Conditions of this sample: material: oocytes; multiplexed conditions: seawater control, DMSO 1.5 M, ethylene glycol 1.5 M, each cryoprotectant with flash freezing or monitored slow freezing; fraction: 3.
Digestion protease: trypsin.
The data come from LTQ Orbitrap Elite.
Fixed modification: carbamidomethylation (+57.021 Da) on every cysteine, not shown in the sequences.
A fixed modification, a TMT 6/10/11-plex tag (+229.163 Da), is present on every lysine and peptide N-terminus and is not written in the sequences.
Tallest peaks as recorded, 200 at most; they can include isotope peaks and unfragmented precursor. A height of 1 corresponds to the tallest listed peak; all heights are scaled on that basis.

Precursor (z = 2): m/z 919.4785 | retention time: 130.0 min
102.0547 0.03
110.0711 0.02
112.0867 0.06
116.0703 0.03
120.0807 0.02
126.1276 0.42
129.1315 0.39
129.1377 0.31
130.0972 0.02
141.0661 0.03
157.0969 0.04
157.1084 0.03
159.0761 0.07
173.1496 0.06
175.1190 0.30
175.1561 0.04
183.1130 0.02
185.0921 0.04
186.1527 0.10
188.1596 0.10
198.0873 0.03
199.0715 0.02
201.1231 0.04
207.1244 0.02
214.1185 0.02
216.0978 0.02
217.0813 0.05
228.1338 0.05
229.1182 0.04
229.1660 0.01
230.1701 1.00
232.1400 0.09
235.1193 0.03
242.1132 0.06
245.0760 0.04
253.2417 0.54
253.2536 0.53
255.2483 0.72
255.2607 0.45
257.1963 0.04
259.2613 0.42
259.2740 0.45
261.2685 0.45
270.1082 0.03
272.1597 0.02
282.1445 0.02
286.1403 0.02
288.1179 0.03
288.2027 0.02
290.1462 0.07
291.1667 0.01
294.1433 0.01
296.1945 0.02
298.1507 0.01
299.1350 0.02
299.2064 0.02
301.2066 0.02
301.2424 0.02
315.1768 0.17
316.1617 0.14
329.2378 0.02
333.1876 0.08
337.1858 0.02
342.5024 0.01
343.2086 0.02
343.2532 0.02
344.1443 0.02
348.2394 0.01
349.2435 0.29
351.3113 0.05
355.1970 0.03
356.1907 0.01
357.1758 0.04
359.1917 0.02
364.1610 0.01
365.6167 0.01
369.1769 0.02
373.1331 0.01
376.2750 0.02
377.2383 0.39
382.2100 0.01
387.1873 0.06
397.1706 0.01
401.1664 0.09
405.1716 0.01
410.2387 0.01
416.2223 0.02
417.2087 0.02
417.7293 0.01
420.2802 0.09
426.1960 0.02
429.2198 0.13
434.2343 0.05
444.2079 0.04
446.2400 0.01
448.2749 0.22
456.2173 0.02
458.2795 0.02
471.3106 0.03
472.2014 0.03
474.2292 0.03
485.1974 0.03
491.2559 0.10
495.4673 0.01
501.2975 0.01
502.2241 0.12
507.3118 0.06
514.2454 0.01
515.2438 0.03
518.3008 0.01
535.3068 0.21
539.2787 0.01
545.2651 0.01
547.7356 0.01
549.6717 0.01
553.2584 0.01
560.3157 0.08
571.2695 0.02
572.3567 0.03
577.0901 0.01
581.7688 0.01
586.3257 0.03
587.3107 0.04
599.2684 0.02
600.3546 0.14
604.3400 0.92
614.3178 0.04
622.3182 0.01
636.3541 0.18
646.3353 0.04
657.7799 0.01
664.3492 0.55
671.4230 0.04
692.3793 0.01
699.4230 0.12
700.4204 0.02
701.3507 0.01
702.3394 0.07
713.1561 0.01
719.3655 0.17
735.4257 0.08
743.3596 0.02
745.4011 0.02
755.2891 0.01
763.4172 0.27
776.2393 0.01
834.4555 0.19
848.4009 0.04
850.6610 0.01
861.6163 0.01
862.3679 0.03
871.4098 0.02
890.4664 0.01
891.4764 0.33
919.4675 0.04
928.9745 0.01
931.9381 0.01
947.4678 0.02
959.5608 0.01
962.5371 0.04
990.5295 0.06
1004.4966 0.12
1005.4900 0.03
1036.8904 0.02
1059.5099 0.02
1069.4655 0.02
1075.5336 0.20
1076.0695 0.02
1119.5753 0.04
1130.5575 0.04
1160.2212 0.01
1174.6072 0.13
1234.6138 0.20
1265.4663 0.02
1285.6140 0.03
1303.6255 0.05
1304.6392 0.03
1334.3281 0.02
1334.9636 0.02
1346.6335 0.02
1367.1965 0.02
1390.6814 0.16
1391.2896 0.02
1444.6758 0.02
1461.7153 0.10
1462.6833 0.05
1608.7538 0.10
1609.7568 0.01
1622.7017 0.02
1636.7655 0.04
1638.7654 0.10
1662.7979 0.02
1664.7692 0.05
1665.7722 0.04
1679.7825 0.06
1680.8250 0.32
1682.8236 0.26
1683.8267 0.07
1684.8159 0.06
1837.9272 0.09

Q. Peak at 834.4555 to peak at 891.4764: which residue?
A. With a residue mass of 57.0215, glycine (G) matches the gap of 57.0209.

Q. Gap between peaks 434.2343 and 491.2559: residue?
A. That is a gap of 57.0216, so it matches glycine (G) (residue mass 57.0215).

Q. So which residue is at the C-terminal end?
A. R, arginine.

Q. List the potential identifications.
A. FASEVAGVEDLGTTGR
Est. probability: 99%
Could also be: none found

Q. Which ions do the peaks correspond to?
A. 175.1190: y1; 232.1400: y2; 333.1876: y3; 434.2343: y4; 491.2559: y5; 604.3400: y6; 719.3655: y7; 1004.4966: y10; 1075.5336: y11; 1174.6072: y12; 1390.6814: y14; 1461.7153: y15; 377.2383: b1; 448.2749: b2; 535.3068: b3; 664.3492: b4; 763.4172: b5; 834.4555: b6; 891.4764: b7; 1234.6138: b10; 157.1084: y1-H2O; 315.1768: y3-H2O; 316.1617: y3-NH3; 416.2223: y4-H2O; 417.2087: y4-NH3; 474.2292: y5-NH3; 586.3257: y6-H2O; 587.3107: y6-NH3; 701.3507: y7-H2O; 702.3394: y7-NH3; 1444.6758: y15-NH3; 646.3353: b4-H2O; 745.4011: b5-H2O; 349.2435: a1; 420.2802: a2; 507.3118: a3; 636.3541: a4; 735.4257: a5; 141.0661: int AS-H2O; 157.0969: int GV; 159.0761: int AS; 199.0715: int SE-H2O; 201.1231: int EV-CO; 217.0813: int SE; 228.1338: int VAG; 229.1182: int EV; 245.0760: int ED; 270.1082: int ASE-H2O; 272.1597: int LGT; 286.1403: int GVE; 288.1179: int ASE; 344.1443: int VED; 357.1758: int EVAG; 387.1873: int ASEV; 401.1664: int GVED; 102.0547: immonium E; 112.0867: immonium R-NH3; 120.0807: immonium F; 230.1701: intact tag; 126.1276: tag reporter; 129.1315: tag reporter; 129.1377: tag reporter

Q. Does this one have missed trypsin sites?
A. None were missed.